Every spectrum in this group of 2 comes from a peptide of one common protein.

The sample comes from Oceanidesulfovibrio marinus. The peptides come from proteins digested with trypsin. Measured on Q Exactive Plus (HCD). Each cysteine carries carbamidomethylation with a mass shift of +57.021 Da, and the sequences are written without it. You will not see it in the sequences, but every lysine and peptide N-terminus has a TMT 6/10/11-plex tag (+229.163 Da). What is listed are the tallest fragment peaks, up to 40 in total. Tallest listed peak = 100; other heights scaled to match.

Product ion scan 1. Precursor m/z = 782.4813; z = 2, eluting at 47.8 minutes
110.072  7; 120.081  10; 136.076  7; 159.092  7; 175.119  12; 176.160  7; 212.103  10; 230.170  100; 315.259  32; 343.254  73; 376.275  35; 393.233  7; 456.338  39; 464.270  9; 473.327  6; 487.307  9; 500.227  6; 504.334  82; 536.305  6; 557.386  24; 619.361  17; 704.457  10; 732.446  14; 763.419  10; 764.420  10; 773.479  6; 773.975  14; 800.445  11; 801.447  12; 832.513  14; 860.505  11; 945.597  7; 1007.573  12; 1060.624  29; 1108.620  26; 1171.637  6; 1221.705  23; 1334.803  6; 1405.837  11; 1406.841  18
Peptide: IITFQLN(+0.98)QK 99%
Assignments:
110.072  7 unknown; 120.081  10 F immonium; 136.076  7 unknown; 159.092  7 unknown; 175.119  12 unknown; 176.160  7 unknown; 212.103  10 unknown; 230.170  100 tag ion; 315.259  32 a1; 343.254  73 b1; 376.275  35 y1; 393.233  7 unknown; 456.338  39 b2; 464.270  9 unknown; 473.327  6 unknown; 487.307  9 y2-NH3; 500.227  6 unknown; 504.334  82 y2; 536.305  6 unknown; 557.386  24 b3; 619.361  17 y3; 704.457  10 b4; 732.446  14 y4; 763.419  10 unknown; 764.420  10 unknown; 773.479  6 precursor-H2O(2+); 773.975  14 unknown; 800.445  11 unknown; 801.447  12 unknown; 832.513  14 b5; 860.505  11 y5; 945.597  7 b6; 1007.573  12 y6; 1060.624  29 b7; 1108.620  26 y7; 1171.637  6 unknown; 1221.705  23 y8; 1334.803  6 unknown; 1405.837  11 unknown; 1406.841  18 unknown

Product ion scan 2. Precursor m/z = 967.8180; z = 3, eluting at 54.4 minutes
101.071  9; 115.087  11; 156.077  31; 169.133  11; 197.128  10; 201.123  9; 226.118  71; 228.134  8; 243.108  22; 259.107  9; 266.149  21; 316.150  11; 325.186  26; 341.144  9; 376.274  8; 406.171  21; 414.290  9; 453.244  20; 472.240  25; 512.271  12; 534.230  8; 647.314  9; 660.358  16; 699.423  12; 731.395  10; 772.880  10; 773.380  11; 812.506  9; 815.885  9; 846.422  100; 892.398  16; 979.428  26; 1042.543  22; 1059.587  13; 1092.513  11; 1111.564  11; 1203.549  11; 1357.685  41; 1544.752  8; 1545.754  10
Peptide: LAMDADPVSLDPQVQLSGGMLQYSH 99%
Assignments:
101.071  9 Q immonium; 115.087  11 unknown; 156.077  31 y1; 169.133  11 internal PV-CO; 197.128  10 internal PV; 201.123  9 internal SL; 226.118  71 internal PQ; 228.134  8 internal QV; 243.108  22 y2; 259.107  9 y4-NH3(2+); 266.149  21 unknown; 316.150  11 internal SLD; 325.186  26 internal PQV; 341.144  9 internal DPQ; 376.274  8 unknown; 406.171  21 y3; 414.290  9 b2; 453.244  20 internal PQVQ; 472.240  25 unknown; 512.271  12 internal PVSLD; 534.230  8 y4; 647.314  9 y5; 660.358  16 b4; 699.423  12 unknown; 731.395  10 b5; 772.880  10 y14(2+); 773.380  11 y14(2+)+i; 812.506  9 unknown; 815.885  9 unknown; 846.422  100 b6; 892.398  16 y8; 979.428  26 y9; 1042.543  22 b8; 1059.587  13 unknown; 1092.513  11 y10; 1111.564  11 b9-H2O; 1203.549  11 y11-NH3; 1357.685  41 b11; 1544.752  8 y14; 1545.754  10 y14+i

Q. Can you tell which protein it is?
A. ABC transporter substrate-binding protein (DQK91_19555, A0A6P1ZEQ2).

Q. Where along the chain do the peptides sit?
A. LAMDADPVSLDPQVQLSGGMLQYSH (27-51), IITFQLNQK (272-280).

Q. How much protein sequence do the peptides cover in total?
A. Together they cover 34 out of 516 residues (7%).